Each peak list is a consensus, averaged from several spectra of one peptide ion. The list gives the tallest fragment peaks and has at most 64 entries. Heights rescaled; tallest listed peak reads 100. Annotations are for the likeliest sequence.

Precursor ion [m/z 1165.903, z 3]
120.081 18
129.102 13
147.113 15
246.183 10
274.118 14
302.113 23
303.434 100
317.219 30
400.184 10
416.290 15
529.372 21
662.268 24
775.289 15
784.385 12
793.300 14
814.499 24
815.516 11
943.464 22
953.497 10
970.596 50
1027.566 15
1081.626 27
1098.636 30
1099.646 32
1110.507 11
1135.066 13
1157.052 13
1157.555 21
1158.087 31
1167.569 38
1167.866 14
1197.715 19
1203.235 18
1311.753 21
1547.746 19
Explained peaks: 970.596 -> y(10), 1099.646 -> y(11) iso1, 1158.087 -> y(22)-H2O^2, 317.219 -> y(3), 1098.636 -> y(11), 1081.626 -> y(11)-NH3, 662.268 -> b(7), 814.499 -> y(8), 529.372 -> y(5), 1311.753 -> y(13), 1197.715 -> y(12), 120.081 -> F immonium, 416.290 -> y(4), 775.289 -> b(8)-H2O, 147.113 -> y(1), 793.300 -> b(8), 129.102 -> y(1)-H2O, 815.516 -> y(8) iso1, 400.184 -> b(5)-H2O, 246.183 -> y(2)
Assignment: SSATAEDMPDASFAGQQETFLNVQGVDAVLVAVK [probable]
Modifications: none; Matched intensity: 56%; Backbone bonds with an ion: 12 of 33; Residues the ladder does not order: S1-D7, P9-L21, G25-V26, D27-V29

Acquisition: Sample from Escherichia coli. The method of fragmentation was HCD.